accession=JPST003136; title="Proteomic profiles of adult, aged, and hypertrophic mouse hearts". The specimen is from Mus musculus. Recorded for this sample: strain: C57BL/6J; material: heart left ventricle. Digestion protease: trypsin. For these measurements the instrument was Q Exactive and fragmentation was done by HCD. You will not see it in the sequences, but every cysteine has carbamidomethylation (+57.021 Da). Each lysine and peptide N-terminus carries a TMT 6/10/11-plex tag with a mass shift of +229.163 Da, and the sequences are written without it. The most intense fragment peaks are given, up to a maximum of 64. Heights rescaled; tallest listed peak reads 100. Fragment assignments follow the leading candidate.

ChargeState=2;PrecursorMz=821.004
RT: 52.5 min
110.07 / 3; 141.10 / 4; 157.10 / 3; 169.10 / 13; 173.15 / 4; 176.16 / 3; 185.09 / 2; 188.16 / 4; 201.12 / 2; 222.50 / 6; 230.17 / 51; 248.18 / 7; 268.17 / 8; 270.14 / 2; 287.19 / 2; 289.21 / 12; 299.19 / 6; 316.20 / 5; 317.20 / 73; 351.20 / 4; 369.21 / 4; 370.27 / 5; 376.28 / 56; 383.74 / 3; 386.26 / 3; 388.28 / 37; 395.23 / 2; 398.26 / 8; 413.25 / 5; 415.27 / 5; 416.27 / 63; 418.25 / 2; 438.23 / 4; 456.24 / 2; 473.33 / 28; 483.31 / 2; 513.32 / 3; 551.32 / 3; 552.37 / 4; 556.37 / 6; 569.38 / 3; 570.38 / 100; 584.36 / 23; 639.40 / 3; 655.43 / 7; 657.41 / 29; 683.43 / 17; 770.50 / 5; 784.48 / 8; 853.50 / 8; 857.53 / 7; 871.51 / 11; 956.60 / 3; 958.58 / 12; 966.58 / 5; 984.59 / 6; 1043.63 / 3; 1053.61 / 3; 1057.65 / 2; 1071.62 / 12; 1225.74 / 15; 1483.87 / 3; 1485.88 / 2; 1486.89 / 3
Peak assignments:
376.28	y1 +K
473.33	y2 +P
570.38	y3 +P
657.41	y4 +S
770.50	y5 +L
857.53	y6 +S
958.58	y7 +T
1057.65	y8 +V
1225.74	y10 +PA
317.20	b1 +S
416.27	b2 +V
513.32	b3 +P
584.36	b4 +A
683.43	b5 +V
784.48	b6 +T
871.51	b7 +S
984.59	b8 +L
1071.62	b9 +S
552.37	y3-H2O
639.40	y4-H2O
398.26	b2-H2O
853.50	b7-H2O
966.58	b8-H2O
1053.61	b9-H2O
289.21	a1
388.28	a2
556.37	a4
655.43	a5
956.60	a8
1043.63	a9
141.10	int PA-CO
157.10	int SP-CO
169.10	int PA
185.09	int SP
201.12	int VT
268.17	int VPA
369.21	int PAVT
395.23	int LSPP
456.24	int PAVTS
230.17	whole tag
Plausible peptides:
1. SVPAVTSLSPPK: 0.99
Calculated monoisotopic mass: 1639.9915 Da | Backbone bonds with an ion: 11 of 11 | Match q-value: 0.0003 | Taxon: Mus musculus | Observed mass: 1639.993 Da | Order not shown by the fragments: none